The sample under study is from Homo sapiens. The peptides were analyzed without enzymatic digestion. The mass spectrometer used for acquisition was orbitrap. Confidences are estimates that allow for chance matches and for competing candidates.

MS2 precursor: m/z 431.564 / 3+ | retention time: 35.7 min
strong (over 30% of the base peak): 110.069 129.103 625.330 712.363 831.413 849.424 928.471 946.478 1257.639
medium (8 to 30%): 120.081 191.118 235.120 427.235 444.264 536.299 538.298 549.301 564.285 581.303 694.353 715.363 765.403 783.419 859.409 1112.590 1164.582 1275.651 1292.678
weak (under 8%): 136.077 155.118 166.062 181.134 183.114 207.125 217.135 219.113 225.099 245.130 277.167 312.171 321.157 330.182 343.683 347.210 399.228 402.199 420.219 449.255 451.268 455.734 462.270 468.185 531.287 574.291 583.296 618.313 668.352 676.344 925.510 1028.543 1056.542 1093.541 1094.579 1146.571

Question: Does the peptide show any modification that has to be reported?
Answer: Negative.

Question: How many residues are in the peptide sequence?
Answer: The peptide is 11 residues long.

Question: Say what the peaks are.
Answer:
- y3 +LRY, 451.268
- y4 +S, 538.298
- y5 +S, 625.330
- y6 +S, 712.363
- y7 +H, 849.424
- y8 +P, 946.478
- y9 +F, 1093.541
- y10 +A, 1164.582
- b3 +KAF, 347.210
- b4 +P, 444.264
- b6 +HS, 668.352
- y2-NH3, 321.157
- y6-H2O, 694.353
- y7-H2O, 831.413
- y8-H2O, 928.471
- y10-H2O, 1146.571
- b2-NH3, 183.114
- b3-NH3, 330.182
- b4-NH3, 427.235
- b10-NH3, 1094.579
- precursor, 1292.678
- internal AF-CO, 191.118
- internal PH-CO, 207.125
- internal FP-CO, 217.135
- internal AF, 219.113
- internal HS, 225.099
- internal PH, 235.120
- internal FP, 245.130
- imm. H, 110.069
- imm. F, 120.081
- imm. Y, 136.077

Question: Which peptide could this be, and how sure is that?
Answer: KAFPHSSSLRY
Confidence: 99%